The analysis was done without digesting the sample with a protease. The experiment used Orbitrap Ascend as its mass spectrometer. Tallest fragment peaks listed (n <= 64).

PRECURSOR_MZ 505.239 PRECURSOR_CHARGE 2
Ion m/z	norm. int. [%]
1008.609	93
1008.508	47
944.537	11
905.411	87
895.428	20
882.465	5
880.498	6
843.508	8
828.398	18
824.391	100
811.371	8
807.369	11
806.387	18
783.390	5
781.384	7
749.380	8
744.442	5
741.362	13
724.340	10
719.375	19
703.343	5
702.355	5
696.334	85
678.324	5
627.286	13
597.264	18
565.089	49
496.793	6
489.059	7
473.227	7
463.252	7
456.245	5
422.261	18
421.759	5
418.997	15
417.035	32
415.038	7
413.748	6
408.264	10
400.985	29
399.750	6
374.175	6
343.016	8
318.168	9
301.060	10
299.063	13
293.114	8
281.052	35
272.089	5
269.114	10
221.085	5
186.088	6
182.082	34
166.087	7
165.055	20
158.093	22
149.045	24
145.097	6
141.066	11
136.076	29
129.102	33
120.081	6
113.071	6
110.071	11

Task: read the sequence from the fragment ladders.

The neutral mass is 1008.463 Da for the 2+ precursor at m/z 505.239.

For the y series, read from the C-terminus and start from water plus a proton (19.018):
y1 182.082: +163.064 = Y
y2 269.114: +87.032 = S
y ion 597.264: +328.150 = a gap, not read here
y ion 696.334: +99.070 = V
y ion 824.391: +128.057 = Q
y ion 895.428: +71.037 = A
Difference between MH+ and the last y ion: 114.04 = N

The b-ion series, read from the N-terminus, with a start of 1.007 (one proton):
b2 186.088: +185.081 = perhaps A + N, or G + Q (order unknown)
b ion 741.362: +555.274 = a gap, not read here
b ion 828.398: +87.036 = S
Interval from the last b ion to the full peptide (MH+ less H2O): 163.06 = Y

Combined: NAQV<328.150>SY. These steps give only the mass of each gap.

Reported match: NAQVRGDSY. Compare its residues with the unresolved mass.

Gap 328.150 -> RGD (328.150)
Peptide mass: 1008.462 Da (calculated).

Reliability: confident
Peak annotations: y1 182.082 | y2 269.114 | y5 597.264 | y6 696.334 | y7 824.391 | y8 895.428 | b2 186.088 | b7 741.362 | b8 828.398 | y6-18 678.324 | y7-18 806.387 | y7-17 807.369 | b7-17 724.340 | b8-17 811.371 | a2 158.093 | Y immonium 136.076